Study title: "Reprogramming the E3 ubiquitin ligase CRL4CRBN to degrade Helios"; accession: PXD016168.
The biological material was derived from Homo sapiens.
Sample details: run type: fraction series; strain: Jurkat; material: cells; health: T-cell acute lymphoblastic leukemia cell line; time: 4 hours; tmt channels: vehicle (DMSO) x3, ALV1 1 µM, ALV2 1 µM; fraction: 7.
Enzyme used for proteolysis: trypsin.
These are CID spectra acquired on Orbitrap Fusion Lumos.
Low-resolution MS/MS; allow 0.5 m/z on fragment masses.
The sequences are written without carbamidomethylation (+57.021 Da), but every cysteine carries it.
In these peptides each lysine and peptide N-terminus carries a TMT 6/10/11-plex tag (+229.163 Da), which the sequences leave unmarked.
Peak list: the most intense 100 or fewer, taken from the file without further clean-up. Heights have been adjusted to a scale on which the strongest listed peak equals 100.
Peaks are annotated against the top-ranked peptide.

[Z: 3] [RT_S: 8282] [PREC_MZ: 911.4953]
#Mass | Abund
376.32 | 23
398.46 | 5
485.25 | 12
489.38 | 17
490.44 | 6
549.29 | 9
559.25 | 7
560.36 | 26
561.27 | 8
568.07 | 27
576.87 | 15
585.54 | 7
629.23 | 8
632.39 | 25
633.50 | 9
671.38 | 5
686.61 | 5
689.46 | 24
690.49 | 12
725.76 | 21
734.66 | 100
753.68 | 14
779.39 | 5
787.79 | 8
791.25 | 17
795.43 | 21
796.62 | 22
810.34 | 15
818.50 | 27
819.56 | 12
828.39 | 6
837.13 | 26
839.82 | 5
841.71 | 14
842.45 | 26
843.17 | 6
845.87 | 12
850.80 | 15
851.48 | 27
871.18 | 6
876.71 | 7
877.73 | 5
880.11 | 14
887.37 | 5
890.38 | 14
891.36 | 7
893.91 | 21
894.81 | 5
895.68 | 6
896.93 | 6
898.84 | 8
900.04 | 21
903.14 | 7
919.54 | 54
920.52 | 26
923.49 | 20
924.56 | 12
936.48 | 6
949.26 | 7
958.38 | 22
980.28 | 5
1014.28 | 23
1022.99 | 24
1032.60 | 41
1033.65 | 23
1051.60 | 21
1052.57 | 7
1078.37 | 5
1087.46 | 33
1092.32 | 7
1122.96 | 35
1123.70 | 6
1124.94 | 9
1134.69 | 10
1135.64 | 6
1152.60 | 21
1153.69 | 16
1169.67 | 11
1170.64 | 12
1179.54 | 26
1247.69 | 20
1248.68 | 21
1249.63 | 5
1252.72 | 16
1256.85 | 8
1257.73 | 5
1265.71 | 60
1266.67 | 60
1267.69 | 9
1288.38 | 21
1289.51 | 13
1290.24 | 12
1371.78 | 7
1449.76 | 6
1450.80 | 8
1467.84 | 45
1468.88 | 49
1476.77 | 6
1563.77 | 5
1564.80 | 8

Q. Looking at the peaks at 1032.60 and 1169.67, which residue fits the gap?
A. The two peaks differ by 137.07; this matches histidine (H), residue mass 137.06.

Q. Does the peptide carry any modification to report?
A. The answer is no.

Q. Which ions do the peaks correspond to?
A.
376.32 → y1
485.25 → b3
489.38 → y2
490.44 → y2 iso1
560.36 → y3
561.27 → y3 iso1
585.54 → y8++
632.39 → b4
633.50 → b4 iso1
671.38 → y4-H2O
689.46 → y4
690.49 → y4 iso1
734.66 → y11++
791.25 → y12++
795.43 → b5
818.50 → y5
819.56 → y5 iso1
841.71 → y13++
919.54 → y6
920.52 → y6 iso1
923.49 → b6
924.56 → b6 iso1
1022.99 → b16++
1032.60 → y7
1033.65 → y7 iso1
1051.60 → b7
1052.57 → b7 iso1
1087.46 → b17++
1122.96 → b18++
1124.94 → y17++
1134.69 → b8-H2O
1152.60 → b8
1153.69 → b8 iso1
1169.67 → y8
1247.69 → b9-H2O
1248.68 → b9-NH3
1249.63 → b9-NH3 iso1
1256.85 → y9
1257.73 → y9 iso1
1265.71 → b9
1450.80 → y11-NH3
1467.84 → y11
1468.88 → y11 iso1
1476.77 → b11
1563.77 → b12

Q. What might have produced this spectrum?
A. PSAFYQQTLPNSHLTEEALK
How sure: near certain, 99%

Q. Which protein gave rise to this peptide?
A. Centrosome-associated protein ALMS1 (ALMS1, Q8TCU4), residues 867 to 886.

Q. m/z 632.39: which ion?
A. Ion: b4. m/z: 632.39. Corresponds to the first 4 residues (PSAF), charge 1+.

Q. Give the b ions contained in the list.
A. b3, b4, b5, b6, b7, b8, b9, b11, b12, b16, b17 and b18.

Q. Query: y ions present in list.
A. y1, y2, y3, y4, y5, y6, y7, y8, y9, y11, y12, y13 and y17.